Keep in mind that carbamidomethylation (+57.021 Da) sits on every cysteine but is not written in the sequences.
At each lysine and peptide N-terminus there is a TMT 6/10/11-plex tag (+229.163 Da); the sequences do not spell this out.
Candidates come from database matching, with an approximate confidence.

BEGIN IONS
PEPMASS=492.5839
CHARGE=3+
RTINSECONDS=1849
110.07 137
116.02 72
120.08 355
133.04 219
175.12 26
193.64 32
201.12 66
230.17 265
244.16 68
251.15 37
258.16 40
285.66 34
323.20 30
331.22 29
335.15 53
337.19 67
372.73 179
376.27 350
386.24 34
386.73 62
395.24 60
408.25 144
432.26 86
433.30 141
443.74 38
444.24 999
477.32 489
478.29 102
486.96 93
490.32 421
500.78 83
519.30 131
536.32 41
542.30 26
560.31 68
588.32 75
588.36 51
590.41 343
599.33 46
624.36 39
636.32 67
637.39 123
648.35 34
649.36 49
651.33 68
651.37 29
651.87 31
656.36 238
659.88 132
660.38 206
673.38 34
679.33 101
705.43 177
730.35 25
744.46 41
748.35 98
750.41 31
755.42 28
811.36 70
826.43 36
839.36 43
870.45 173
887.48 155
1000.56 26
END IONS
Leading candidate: TTSCCFGGK [near certain]
Mods: only the fixed ones | Calculated monoisotopic mass: 1474.7314 Da | Precursor error: -1.0 ppm | Backbone bonds with an ion: 8 of 8 | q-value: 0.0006 | Protein match: Regucalcin (Rgn, Q64374) | Protein positions: 245-253 | Neutral mass: 1474.730 Da | Residues the ladder does not order: none
Peak assignments: 376.27: y(1); 433.30: y(2); 490.32: y(3); 637.39: y(4); 331.22: b(1); 432.26: b(2); 519.30: b(3); 679.33: b(4); 839.36: b(5); 651.33: a(4); 811.36: a(5); 120.08: imm F; 133.04: imm C(cam); 230.17: whole tag

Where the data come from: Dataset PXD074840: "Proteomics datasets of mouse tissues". The specimen is from Mus musculus. The sample: strain: C57BL/6N; sex: male and female mixed in TMT set. Enzyme: trypsin. Setup: Orbitrap Exploris 240, HCD.